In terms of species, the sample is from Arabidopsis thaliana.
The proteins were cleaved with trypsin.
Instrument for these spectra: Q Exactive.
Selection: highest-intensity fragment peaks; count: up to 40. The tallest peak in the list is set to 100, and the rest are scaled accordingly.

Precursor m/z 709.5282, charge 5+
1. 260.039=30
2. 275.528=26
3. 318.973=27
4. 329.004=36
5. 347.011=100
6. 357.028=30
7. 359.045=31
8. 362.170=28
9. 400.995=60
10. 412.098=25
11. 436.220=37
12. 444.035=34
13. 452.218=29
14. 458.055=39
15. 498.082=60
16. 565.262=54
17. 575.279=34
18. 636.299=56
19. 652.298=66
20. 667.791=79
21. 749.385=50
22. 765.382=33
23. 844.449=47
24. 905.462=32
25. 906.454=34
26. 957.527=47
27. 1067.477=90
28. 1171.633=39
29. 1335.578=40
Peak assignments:
  436.220 y4
  565.262 y5
  636.299 y6
  749.385 y7
  1067.477 y10
  575.279 b5
  667.791 b12²⁺
Putative peptide: MSKEVEDSELADVAAVSAGNNDEIGNM[+15.9949]IAEAMSK selected as M+2 (about even, 55%)
Neutral mass: 3542.605 Da (M+2 peak)